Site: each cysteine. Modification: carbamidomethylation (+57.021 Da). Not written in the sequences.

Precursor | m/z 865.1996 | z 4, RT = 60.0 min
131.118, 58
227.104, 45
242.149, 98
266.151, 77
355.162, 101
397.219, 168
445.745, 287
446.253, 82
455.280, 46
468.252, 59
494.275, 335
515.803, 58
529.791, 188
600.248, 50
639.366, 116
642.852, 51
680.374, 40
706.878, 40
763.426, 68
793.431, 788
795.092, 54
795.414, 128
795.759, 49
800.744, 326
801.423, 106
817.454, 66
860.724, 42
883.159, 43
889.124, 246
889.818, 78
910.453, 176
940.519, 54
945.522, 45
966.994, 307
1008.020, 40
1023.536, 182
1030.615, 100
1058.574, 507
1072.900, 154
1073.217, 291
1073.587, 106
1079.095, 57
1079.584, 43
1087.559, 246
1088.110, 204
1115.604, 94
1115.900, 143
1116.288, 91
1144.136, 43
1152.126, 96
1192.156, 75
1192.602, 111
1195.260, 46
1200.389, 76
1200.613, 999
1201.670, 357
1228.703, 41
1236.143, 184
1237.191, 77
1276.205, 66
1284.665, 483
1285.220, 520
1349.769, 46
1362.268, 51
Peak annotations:
* 227.104 = internal-PE
* 242.149 = b2
* 266.151 = internal-PPA
* 355.162 = internal-PEQ
* 397.219 = b8++
* 445.745 = b9++
* 494.275 = b10++
* 529.791 = b11++
* 793.431 = b8
* 800.744 = y20+++
* 889.124 = y23+++
* 910.453 = y15++
* 966.994 = y16++
* 1023.536 = y17++
* 1058.574 = b11
* 1087.559 = y18++
* 1200.613 = y20++
* 1236.143 = y21++
* 1284.665 = b13
Rank 1: LQGRPSPGPPAPEQLLSQARDFINQYYSSIK
Match probability: 90%
Molecular formula: C155H241N43O47
Error: -2.8 ppm
Organism: Homo sapiens
Neutral mass: 3456.769 Da
Stretches of unproven order: L1-Q2, G3-G8, P12-E13, S17-K31

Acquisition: The analysed material came from Homo sapiens. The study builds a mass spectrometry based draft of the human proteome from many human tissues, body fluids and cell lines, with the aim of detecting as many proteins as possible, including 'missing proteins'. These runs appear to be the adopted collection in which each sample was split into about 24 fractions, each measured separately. Digestion: trypsin. Ion dissociation was performed by HCD.